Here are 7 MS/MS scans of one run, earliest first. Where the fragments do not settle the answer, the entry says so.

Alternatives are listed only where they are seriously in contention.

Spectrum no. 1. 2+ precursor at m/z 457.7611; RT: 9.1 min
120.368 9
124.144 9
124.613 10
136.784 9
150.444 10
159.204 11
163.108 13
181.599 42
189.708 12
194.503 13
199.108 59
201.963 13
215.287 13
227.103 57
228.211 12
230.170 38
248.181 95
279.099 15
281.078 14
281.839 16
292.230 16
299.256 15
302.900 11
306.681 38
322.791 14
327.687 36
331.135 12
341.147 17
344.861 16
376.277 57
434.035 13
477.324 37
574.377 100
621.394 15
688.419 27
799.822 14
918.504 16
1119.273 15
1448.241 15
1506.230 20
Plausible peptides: unknown

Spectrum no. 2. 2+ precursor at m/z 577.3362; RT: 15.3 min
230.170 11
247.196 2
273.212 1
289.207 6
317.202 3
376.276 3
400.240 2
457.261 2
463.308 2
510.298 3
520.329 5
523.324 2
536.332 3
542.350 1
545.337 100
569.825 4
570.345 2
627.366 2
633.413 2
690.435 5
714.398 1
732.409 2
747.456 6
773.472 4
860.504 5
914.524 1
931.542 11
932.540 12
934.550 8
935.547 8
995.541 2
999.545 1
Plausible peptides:
- [TMT6plex]-SPGYGSK[TMT6plex], probability 0.65
Fragment annotation: 230.170 (tag ion); 289.207 (a1); 317.202 (b1); 376.276 (y1); 463.308 (y2); 520.329 (y3)

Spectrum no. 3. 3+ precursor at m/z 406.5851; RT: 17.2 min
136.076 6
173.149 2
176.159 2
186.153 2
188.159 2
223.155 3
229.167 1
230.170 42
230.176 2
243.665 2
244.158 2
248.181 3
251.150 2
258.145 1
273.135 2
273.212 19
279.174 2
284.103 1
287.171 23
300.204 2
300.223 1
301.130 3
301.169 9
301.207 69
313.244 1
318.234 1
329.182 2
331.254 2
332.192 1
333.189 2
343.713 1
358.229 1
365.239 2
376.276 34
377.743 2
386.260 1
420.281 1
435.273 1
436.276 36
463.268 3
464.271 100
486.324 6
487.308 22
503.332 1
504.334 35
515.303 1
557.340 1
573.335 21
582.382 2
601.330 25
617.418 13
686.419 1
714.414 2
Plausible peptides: unknown

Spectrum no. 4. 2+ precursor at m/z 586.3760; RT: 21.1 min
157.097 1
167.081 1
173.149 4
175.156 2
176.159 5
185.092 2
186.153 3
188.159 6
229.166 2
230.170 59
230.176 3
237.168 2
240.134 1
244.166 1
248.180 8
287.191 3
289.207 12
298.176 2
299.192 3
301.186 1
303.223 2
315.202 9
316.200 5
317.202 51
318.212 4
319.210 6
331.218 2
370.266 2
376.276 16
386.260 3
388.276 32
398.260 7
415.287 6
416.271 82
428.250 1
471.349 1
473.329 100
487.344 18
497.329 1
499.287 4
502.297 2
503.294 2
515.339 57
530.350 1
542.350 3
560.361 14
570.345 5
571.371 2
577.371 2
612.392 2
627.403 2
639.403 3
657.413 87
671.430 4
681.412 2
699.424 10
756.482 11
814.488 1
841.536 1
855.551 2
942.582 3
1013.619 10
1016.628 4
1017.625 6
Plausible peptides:
- [TMT6plex]-TLAPSPK[TMT6plex], probability 0.70
Fragment annotation: 157.097 (internal PS-CO); 167.081 (internal PS-H2O); 185.092 (internal PS); 230.170 (tag ion); 303.223 (a1); 331.218 (b1); 376.276 (y1); 473.329 (y2); 487.344 (a3); 497.329 (b3-H2O); 515.339 (b3); 542.350 (y3-H2O); 560.361 (y3); 577.371 (precursor-H2O 2+); 612.392 (b4); 639.403 (y4-H2O); 657.413 (y4); 671.430 (a5); 681.412 (b5-H2O); 699.424 (b5); 841.536 (y6)

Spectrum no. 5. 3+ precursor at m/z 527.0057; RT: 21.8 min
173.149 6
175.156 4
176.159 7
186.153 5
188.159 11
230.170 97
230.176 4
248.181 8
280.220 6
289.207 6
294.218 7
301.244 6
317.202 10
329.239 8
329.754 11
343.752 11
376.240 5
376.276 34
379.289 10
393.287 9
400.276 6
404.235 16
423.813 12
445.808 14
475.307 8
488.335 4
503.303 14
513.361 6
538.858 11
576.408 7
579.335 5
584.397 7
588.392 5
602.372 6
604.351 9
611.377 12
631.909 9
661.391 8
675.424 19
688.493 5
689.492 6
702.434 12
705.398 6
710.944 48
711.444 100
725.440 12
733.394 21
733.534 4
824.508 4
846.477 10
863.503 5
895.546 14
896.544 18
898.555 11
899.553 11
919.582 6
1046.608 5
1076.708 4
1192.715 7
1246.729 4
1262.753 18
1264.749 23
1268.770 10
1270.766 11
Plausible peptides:
- [TMT6plex]-SSDTLIK[TMT6plex]K[TMT6plex], probability 0.60
Fragment annotation: 230.170 (tag ion); 289.207 (a1); 317.202 (b1); 376.240 (a2); 376.276 (y1); 404.235 (b2); 423.813 (y3 2+); 588.392 (y6 2+); 602.372 (b7 2+); 631.909 (y7 2+); 705.398 (a5); 733.394 (b5); 733.534 (y2); 846.477 (b6)

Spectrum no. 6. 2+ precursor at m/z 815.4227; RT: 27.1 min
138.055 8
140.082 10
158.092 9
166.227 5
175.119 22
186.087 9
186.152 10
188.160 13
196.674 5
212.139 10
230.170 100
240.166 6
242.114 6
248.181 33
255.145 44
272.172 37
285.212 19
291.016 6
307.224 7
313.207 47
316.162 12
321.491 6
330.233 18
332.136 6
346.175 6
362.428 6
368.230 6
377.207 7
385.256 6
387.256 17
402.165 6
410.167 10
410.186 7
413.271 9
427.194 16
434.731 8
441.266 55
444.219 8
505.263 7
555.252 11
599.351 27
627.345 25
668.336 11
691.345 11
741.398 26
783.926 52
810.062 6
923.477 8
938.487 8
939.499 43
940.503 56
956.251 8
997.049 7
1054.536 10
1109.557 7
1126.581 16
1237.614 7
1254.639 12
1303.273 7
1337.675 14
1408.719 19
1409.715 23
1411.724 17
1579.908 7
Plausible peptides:
- [TMT6plex]-M[Oxidation]QWPGSGQQLPR, probability 0.80
Fragment annotation: 158.092 (y1-NH3); 175.119 (y1); 230.170 (tag ion); 255.145 (y2-NH3); 272.172 (y2); 368.230 (y3-NH3); 377.207 (b1); 385.256 (y3); 441.266 (b2-CH4SO); 505.263 (b2); 627.345 (b3-CH4SO); 691.345 (b3); 939.499 (y9)

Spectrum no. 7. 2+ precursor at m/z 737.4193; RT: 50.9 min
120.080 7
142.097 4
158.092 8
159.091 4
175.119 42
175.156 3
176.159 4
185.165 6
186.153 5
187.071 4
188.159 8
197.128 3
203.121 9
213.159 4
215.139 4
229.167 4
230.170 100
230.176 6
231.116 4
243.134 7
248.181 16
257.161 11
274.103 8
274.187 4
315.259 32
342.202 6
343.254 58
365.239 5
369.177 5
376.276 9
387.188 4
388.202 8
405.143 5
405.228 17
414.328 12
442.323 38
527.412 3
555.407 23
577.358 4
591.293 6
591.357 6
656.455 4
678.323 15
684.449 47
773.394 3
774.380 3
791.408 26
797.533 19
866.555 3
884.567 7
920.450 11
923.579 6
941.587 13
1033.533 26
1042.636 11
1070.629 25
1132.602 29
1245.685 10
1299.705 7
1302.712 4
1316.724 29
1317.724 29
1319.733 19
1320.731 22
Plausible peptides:
- [TMT6plex]-VLLEAQDMAVR, probability 0.70
- [TMT6plex]-LVLEAQDMAVR, probability 0.05
Fragment annotation (first sequence): 158.092 (y1-NH3); 175.119 (y1); 230.170 (tag ion); 257.161 (y2-NH3); 274.187 (y2); 387.188 (y7-NH3 2+); 414.328 (a2); 442.323 (b2); 527.412 (a3); 555.407 (b3); 591.293 (y5); 656.455 (a4); 684.449 (b4)

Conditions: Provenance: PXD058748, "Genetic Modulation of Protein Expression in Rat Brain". Biological source: Rattus norvegicus. Experimental condition: material: whole brain. Digestion protease: trypsin. These are HCD spectra acquired on Orbitrap Fusion.